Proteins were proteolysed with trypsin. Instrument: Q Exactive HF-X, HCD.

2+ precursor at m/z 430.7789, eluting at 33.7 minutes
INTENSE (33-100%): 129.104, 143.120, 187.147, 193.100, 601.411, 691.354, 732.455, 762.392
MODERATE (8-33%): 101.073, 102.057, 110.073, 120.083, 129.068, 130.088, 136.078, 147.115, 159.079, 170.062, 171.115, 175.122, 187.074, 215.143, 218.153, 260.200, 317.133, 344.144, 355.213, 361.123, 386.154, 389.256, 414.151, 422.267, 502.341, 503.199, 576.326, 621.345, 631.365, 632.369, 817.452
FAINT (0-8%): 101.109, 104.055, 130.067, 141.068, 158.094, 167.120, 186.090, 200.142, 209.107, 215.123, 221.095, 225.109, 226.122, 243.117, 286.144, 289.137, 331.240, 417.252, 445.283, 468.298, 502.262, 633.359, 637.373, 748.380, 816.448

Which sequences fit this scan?
KMVILTR
ID confidence: very high
Other candidates: none close

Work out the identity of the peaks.
m/z 601.411: y5+
m/z 732.455: y6+
m/z 175.122: y1+
m/z 502.341: y4+
m/z 389.256: y3+
m/z 422.267: parent-NH3++
m/z 243.117: b2-NH3+
m/z 104.055: immonium M
m/z 101.109: a1+
m/z 158.094: y1-NH3+
Probably co-isolated: VADMNALK (2+, m/z 431.24): y1+ 147.115, b2+ 171.115, y2+ 260.200, b3+ 286.144, y3+ 331.240, y4+ 445.283, y5+ 576.326, y6+ 691.354, y7+ 762.392